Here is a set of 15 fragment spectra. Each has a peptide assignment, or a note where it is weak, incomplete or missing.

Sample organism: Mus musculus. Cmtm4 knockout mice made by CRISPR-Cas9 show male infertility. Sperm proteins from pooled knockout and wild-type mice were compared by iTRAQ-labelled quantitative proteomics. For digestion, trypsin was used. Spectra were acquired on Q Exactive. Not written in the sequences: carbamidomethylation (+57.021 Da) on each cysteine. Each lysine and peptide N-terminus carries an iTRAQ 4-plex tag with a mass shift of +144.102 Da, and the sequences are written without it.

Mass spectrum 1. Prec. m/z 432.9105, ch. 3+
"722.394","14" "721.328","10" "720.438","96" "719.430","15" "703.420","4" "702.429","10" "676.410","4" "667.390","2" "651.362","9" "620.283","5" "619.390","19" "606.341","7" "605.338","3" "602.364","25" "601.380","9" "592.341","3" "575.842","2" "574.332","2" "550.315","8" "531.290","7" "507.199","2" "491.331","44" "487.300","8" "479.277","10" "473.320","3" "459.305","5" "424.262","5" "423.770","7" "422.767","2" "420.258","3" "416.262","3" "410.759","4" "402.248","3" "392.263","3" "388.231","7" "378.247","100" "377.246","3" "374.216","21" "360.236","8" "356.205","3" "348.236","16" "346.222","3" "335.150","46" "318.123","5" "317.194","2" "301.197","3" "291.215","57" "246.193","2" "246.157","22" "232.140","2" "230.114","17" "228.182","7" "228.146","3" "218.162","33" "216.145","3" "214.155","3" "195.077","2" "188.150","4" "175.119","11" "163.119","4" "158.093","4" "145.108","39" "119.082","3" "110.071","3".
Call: no peptide assigned

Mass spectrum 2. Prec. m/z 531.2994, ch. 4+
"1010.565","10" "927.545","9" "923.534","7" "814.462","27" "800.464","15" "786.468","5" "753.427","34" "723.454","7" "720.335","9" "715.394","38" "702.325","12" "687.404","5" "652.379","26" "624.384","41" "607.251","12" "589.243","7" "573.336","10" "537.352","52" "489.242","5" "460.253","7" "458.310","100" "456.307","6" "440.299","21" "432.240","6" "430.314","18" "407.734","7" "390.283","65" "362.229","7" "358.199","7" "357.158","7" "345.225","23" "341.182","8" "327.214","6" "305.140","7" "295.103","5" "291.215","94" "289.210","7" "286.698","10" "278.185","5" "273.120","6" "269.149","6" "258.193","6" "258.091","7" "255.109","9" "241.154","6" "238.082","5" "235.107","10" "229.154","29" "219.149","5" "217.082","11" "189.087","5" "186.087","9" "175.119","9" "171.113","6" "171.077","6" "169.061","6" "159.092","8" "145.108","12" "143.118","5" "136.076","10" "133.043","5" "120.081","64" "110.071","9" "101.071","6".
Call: none found

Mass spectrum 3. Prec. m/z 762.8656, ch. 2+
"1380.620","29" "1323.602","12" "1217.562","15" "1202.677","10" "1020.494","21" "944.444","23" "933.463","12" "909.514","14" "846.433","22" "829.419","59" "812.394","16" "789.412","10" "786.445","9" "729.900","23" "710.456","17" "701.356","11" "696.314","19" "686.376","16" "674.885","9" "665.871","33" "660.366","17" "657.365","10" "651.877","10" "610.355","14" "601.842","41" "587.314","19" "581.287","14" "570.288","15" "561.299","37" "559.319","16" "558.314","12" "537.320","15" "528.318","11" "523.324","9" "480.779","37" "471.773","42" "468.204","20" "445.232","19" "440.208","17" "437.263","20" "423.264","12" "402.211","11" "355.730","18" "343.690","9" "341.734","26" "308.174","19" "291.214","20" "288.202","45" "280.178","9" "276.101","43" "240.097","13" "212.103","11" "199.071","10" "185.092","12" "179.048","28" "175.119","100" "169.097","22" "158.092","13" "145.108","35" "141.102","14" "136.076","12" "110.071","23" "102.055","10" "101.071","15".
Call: unidentified

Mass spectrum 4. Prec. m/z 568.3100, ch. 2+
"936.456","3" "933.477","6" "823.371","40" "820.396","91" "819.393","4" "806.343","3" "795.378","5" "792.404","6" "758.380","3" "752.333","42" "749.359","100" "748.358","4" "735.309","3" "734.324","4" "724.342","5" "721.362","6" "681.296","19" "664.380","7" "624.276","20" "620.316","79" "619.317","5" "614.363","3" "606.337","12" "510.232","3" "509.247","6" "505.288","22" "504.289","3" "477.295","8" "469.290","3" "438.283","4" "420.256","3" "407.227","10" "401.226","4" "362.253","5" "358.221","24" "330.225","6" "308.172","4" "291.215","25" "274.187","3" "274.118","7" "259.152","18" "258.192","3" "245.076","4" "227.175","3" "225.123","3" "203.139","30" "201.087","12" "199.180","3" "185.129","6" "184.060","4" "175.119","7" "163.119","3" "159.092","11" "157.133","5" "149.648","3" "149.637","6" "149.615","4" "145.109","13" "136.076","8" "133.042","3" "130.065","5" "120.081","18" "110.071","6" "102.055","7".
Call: unidentified

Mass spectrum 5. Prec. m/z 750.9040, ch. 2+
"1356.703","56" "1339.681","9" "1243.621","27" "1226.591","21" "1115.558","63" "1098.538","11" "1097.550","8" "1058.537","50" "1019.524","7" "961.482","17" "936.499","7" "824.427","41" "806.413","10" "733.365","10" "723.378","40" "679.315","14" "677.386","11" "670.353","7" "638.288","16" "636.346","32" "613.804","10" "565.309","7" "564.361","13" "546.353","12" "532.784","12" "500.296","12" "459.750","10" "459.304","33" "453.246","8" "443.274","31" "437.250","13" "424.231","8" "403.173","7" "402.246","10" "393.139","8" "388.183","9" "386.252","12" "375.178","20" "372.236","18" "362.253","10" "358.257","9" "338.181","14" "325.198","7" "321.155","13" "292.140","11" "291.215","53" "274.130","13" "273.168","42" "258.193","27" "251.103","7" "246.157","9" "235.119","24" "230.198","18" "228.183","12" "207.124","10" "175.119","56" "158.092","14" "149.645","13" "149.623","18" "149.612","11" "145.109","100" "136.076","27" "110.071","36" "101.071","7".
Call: no peptide assigned

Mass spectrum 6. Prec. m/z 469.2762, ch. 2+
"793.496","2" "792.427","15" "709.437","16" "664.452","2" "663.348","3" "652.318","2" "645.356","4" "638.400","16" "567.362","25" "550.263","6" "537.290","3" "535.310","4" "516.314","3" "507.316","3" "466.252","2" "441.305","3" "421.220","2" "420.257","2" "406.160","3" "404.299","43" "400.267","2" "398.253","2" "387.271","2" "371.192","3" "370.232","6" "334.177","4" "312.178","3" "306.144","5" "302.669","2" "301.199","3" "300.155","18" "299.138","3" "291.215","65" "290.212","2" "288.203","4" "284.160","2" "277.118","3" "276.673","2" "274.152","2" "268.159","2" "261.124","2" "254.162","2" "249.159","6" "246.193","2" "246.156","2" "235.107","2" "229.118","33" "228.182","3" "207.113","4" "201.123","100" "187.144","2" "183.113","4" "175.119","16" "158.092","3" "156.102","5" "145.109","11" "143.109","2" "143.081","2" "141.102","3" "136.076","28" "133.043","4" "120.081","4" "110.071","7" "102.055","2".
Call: unidentified

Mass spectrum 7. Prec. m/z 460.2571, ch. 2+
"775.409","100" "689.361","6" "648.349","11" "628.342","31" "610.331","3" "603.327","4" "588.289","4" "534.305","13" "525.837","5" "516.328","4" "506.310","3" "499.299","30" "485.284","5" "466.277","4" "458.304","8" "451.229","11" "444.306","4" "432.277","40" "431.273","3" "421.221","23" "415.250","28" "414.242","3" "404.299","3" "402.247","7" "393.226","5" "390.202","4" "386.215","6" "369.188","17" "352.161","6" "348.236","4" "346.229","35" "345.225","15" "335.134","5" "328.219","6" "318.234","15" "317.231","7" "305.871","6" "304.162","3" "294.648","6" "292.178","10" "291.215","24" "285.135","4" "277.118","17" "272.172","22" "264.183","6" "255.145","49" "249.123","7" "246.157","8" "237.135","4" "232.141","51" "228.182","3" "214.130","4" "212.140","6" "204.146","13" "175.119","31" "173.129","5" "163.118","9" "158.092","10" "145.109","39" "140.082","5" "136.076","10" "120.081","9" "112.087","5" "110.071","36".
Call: FEGLGPR, less likely, 20%; alternatively FGVAEPR, less likely, 5%
Fragment matches for the leading candidate: {"175.119": "y1+", "272.172": "y2+", "499.299": "y5+", "628.342": "y6+", "292.178": "b1+", "421.221": "b2+", "648.349": "b5+", "158.092": "y1-NH3+", "255.145": "y2-NH3+", "610.331": "y6-H2O+", "264.183": "a1+", "393.226": "a2+", "112.087": "imm(R-NH3)", "120.081": "imm(F)", "145.109": "whole tag"}

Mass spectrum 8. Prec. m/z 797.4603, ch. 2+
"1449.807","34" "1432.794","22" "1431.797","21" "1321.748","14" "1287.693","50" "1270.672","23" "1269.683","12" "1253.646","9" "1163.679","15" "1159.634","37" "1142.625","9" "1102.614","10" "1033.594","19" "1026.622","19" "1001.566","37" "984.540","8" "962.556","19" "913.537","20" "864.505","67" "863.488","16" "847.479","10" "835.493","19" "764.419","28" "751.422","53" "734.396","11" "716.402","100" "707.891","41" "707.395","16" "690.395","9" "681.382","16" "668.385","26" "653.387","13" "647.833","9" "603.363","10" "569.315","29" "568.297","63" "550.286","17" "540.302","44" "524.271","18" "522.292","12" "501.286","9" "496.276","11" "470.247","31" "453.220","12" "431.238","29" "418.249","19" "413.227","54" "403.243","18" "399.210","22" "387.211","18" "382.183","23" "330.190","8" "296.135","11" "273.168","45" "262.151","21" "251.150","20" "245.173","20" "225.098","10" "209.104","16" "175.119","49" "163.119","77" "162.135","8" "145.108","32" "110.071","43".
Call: no peptide assigned

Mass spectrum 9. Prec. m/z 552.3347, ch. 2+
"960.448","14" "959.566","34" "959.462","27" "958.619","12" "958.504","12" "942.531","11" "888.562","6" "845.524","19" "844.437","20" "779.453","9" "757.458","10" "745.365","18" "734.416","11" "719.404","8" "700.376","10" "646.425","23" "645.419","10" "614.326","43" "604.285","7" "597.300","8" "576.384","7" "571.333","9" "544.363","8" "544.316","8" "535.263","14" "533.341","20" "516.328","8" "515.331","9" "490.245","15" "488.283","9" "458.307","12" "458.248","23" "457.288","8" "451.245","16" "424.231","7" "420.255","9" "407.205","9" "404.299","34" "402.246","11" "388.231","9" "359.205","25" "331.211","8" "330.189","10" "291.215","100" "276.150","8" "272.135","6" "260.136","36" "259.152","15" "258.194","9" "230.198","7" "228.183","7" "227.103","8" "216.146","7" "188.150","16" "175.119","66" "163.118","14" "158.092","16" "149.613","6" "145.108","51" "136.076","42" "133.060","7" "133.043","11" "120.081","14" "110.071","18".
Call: NAQLELK, highly likely, 90%
Modifications: only the fixed ones
Molecular formula: C43[13C]6H86N12[15N]2O14
Bond coverage: 6 of 6
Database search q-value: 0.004
Residues the ladder does not order: none
Fragment matches: {"291.215": "y1+", "404.299": "y2+", "533.341": "y3+", "646.425": "y4+", "845.524": "y6+", "259.152": "b1+", "330.189": "b2+", "458.248": "b3+", "571.333": "b4+", "700.376": "b5+", "515.331": "y3-H2O+", "757.458": "y5-NH3+", "145.108": "whole tag"}

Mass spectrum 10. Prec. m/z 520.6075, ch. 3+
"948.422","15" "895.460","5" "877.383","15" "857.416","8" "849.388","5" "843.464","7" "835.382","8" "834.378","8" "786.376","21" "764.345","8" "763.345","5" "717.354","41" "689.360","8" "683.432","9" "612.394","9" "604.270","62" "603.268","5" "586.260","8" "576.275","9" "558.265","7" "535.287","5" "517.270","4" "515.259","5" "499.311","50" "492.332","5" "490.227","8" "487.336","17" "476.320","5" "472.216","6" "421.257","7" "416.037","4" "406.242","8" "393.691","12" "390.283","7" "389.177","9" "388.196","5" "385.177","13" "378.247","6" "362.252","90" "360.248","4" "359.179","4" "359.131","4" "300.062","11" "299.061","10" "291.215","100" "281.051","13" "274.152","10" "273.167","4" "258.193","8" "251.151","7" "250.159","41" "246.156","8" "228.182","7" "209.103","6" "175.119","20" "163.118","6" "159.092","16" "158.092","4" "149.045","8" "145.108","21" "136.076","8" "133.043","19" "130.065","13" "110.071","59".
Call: PSILGDSGISGQER, about even, 40%; alternatively GERM(ox)ADGAPLAGVR, less likely, 10%
The fragments do not clearly separate these candidates.
Fragment matches for the leading candidate: {"175.119": "y1+", "576.275": "y5+", "689.360": "y6+", "612.394": "b5+", "158.092": "y1-NH3+", "472.216": "y4-NH3+", "558.265": "y5-H2O+", "145.108": "whole tag"}

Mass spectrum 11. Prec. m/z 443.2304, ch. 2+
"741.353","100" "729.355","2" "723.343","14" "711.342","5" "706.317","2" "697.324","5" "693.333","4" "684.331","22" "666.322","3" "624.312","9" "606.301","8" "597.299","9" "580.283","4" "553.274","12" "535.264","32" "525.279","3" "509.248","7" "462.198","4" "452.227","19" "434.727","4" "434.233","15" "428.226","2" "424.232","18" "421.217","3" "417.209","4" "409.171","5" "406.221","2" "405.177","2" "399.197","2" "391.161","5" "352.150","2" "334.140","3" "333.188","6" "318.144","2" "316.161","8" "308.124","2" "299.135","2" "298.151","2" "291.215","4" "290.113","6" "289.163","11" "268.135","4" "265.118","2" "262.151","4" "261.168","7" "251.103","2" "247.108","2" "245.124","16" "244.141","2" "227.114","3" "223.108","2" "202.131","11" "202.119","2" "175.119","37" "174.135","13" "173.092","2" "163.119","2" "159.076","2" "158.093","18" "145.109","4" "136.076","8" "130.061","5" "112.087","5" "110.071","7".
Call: no reliable match

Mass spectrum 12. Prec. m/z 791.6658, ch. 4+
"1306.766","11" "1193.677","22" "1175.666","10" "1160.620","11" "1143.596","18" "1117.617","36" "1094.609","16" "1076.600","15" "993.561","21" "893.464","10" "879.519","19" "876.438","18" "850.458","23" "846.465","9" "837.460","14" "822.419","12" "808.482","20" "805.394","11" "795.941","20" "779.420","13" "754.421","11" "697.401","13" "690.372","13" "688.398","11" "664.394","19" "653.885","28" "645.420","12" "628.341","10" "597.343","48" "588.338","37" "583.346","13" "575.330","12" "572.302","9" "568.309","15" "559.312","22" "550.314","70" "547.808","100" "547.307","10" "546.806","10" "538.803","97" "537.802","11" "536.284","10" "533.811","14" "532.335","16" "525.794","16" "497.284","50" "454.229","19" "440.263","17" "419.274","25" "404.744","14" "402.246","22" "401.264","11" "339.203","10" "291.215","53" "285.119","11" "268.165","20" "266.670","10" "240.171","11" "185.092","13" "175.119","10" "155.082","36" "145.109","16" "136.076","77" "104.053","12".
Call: not identified

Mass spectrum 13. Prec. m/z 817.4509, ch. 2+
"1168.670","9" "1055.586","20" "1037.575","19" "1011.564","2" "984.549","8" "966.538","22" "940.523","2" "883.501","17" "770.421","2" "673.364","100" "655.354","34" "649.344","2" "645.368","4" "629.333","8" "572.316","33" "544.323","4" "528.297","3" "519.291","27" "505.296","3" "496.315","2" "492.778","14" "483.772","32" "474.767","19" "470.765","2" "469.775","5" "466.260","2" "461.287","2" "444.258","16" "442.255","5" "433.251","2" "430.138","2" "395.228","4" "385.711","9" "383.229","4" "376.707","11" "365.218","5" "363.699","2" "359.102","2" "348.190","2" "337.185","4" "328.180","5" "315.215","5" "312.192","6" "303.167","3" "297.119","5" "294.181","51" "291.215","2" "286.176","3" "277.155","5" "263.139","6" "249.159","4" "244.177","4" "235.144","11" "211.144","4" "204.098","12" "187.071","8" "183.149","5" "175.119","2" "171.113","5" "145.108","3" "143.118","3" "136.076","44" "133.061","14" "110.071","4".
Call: unknown

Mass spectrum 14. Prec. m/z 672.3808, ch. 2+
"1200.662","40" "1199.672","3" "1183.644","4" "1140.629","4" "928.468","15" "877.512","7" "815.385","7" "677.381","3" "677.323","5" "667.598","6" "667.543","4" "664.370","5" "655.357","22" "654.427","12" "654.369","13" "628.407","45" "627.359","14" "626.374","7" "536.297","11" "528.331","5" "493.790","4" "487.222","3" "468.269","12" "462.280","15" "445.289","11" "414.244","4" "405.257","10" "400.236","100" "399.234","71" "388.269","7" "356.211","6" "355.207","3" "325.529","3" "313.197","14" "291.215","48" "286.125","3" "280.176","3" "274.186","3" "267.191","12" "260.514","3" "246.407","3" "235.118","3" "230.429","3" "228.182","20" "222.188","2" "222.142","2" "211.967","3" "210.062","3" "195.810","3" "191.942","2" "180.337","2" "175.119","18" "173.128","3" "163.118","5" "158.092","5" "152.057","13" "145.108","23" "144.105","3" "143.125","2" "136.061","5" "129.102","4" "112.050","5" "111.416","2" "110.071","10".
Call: no confident match

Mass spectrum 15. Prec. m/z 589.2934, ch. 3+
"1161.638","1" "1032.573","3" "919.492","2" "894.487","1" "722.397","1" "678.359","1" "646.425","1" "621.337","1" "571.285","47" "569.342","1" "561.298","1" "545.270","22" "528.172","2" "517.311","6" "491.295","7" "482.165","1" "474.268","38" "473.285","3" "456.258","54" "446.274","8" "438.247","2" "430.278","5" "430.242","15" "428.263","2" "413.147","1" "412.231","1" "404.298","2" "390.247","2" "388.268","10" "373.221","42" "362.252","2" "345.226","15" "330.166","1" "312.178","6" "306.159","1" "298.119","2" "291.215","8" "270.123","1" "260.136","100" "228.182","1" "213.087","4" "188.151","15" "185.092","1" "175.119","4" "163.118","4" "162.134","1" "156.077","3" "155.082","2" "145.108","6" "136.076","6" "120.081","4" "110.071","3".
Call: no reliable match